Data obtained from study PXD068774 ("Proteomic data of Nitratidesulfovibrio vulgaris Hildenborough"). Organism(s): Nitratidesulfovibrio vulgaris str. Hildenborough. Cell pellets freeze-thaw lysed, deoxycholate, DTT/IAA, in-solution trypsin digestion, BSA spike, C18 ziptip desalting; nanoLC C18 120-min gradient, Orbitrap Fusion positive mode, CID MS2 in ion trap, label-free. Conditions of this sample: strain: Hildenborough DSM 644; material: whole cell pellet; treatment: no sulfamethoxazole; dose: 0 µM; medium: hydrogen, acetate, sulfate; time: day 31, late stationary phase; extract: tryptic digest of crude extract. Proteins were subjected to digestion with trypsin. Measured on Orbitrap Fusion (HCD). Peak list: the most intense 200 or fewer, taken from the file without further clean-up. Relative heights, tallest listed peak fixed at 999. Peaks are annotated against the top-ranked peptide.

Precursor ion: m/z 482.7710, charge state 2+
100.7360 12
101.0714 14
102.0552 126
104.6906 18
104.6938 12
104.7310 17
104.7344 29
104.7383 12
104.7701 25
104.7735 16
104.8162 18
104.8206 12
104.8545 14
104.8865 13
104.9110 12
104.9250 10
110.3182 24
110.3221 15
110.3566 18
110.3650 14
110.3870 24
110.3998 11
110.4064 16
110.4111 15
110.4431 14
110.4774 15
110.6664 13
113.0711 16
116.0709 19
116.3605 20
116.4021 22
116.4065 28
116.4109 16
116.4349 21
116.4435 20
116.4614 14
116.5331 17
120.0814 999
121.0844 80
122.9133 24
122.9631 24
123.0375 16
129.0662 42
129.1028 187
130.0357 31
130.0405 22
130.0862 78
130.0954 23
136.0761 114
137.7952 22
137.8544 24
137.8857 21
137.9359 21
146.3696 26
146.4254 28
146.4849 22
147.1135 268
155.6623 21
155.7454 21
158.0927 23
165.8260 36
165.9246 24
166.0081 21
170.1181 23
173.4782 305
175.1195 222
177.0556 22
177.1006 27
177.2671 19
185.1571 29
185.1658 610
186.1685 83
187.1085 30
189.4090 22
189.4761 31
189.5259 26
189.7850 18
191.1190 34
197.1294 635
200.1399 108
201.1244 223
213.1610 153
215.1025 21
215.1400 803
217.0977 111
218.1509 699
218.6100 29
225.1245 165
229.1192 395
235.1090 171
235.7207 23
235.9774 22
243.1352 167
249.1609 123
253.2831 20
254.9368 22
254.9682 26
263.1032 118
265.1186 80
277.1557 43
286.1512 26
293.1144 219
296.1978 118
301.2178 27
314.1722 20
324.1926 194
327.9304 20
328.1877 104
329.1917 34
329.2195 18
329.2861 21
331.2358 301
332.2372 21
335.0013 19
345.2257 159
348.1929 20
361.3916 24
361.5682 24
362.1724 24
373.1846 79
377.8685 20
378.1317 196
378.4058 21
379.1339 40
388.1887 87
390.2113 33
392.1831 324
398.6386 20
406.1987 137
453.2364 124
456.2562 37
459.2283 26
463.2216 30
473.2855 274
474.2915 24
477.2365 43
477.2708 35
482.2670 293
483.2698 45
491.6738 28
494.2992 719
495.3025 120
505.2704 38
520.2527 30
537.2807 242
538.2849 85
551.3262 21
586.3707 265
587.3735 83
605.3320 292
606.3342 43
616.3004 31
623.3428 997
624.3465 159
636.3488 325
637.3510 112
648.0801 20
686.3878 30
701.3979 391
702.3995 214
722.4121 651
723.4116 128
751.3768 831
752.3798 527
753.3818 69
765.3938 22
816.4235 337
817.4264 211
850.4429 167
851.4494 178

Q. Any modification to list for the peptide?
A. No, none.

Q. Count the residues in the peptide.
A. Residues: 8.

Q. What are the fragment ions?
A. y1 at 147.1135, y2 at 218.1509, y3 at 331.2358, y4 at 494.2992, y5 at 623.3428, y6 at 722.4121, b2 at 243.1352, y1-H2O at 129.1028, y1-NH3 at 130.0862, y2-H2O at 200.1399, y2-NH3 at 201.1244, y4-NH3 at 477.2708, y5-H2O at 605.3320, b2-H2O at 225.1245, b3-H2O at 324.1926, b4-H2O at 453.2364, b5-H2O at 616.3004, a1 at 102.0552, a2 at 215.1400, int. YIA at 348.1929, int. EYI-H2O at 388.1887, int. VEY at 392.1831, int. EYI at 406.1987, int. EYIA at 477.2365, int. LVEY at 505.2704, Imm-Y at 136.0761, y3 iso1 at 332.2372, y4 iso1 at 495.3025, y5-H2O iso1 at 606.3342, y5 iso1 at 624.3465, y6 iso1 at 723.4116

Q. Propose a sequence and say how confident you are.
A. ELVEYIAK (secure)
Probable co-eluting peptide: FDDIQGLR, charge 2, m/z 482.25; its peaks: y1 at 175.1195, b2 at 263.1032, y3 at 345.2257, b3 at 378.1317, y4 at 473.2855, y5 at 586.3707, y6 at 701.3979, y7 at 816.4235